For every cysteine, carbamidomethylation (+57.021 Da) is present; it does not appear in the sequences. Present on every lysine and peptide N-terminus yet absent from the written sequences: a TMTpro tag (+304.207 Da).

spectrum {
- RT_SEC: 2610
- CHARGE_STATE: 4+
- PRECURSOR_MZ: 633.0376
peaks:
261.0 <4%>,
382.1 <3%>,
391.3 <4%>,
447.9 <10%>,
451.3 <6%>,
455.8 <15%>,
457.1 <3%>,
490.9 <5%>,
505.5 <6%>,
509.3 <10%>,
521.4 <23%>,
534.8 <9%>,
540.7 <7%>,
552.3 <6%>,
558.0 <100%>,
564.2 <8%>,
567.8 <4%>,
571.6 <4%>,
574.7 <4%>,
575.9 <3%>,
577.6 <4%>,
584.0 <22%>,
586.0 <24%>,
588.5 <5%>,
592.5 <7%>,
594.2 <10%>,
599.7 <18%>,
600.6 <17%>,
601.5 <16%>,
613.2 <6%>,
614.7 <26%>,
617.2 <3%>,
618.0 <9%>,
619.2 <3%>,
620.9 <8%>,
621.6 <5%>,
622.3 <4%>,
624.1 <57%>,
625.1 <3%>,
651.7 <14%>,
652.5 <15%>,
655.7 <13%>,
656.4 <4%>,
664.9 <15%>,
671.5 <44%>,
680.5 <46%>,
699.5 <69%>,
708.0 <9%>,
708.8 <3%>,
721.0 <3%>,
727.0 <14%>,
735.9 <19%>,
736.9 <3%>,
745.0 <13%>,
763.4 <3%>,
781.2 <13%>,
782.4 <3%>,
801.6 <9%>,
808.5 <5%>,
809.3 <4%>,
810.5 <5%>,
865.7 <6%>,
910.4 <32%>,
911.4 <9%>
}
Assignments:
m/z 558.0: y10 2+
m/z 624.1: a3
m/z 651.7: y12 2+
m/z 680.5: y13 2+
m/z 699.5: y19 3+ or b10-H2O 2+
m/z 735.9: y14-H2O 2+
m/z 745.0: y14 2+
m/z 781.2: b4
m/z 810.5: y15 2+
m/z 910.4: b5
m/z 911.4: b5 M+1
Ranked matches:
  EAFEEMEGTSPSS[Phospho]PPHSVAR: highly likely
  EAFEEMEGTSPS[Phospho]SPPHSVAR: less likely
The site of the modification is ambiguous.
Elemental formula: C98[13C]7H163N26[15N]2O40PS
Precursor mass error: -0.1 ppm
Intensity explained: 44%
Backbone bonds with an ion: 6 of 19
Organism: Mus musculus
Neutral mass: 2528.121 Da
Stretches of unproven order: E1-E4, T9-S10, P11-R20

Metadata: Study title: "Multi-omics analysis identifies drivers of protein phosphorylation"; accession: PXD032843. Source organism: Mus musculus. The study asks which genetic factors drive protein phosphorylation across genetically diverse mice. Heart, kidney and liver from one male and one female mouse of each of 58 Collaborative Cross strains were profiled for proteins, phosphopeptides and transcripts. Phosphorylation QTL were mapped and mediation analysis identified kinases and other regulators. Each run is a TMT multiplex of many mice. Sample details: strain: Collaborative Cross strains (mixed in multiplex); material: kidney; treatment: fasted 6 hours; extract: Fe-NTA phosphopeptide enrichment; multiplexed samples: male and female mice of 58 Collaborative Cross strains plus pooled reference. The peptides come from proteins digested with trypsin. The fragmentation method was CID. MS2 resolution: low (0.5 m/z tolerance).